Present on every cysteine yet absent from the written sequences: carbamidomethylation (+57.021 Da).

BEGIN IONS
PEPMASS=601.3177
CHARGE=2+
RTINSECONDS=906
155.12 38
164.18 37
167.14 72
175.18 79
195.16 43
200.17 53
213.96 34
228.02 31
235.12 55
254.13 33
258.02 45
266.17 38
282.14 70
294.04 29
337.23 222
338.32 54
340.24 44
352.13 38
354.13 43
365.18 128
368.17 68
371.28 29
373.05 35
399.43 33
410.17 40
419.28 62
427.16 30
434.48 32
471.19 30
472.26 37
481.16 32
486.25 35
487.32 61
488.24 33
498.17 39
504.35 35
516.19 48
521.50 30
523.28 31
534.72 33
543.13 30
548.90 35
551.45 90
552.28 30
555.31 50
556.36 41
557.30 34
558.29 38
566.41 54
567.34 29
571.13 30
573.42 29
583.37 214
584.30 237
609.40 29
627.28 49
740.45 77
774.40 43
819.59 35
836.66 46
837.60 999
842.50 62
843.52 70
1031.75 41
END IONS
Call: VAGHPLAQNER[Label:13C(6)15N(4)] 99%
Molecular formula: C44[13C]6H82N14[15N]4O16
Precursor mass error: -2.5 ppm
Explained intensity: 39%
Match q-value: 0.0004
From protein: Sorting nexin-3 (SNX3, O60493)
Residues: 129-139
Precursor neutral mass: 1200.621 Da
Residues the ladder does not order: V1-G3, A7-Q8, N9-R11
Peak labels: 627.28 = y5; 740.45 = y6; 837.60 = y7; 228.02 = b3; 365.18 = b4; 774.40 = b8; 167.14 = y1-H2O; 609.40 = y5-H2O; 200.17 = a3; 337.23 = a4

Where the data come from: Sample from Homo sapiens. SILAC-labelled HEK293 Flp-In T-REx cells, siRNA knockdown for 72 h, equal lysate amounts mixed, urea lysis, reduction/alkylation, tryptic in-solution digestion; Vanquish Neo UHPLC coupled to Orbitrap Ascend Tribrid. Experimental condition: strain: HEK293 Flp-In T-REx; material: whole cell lysate; medium: SILAC DMEM high glucose with 10% dialyzed FBS; time: 72 h after siRNA transfection; silac mix: TRABD siRNA versus non-targeting siRNA. The enzyme used for digestion was trypsin. Data were collected with HCD fragmentation on Orbitrap Ascend. Expect fragment mass errors of up to 0.5 m/z.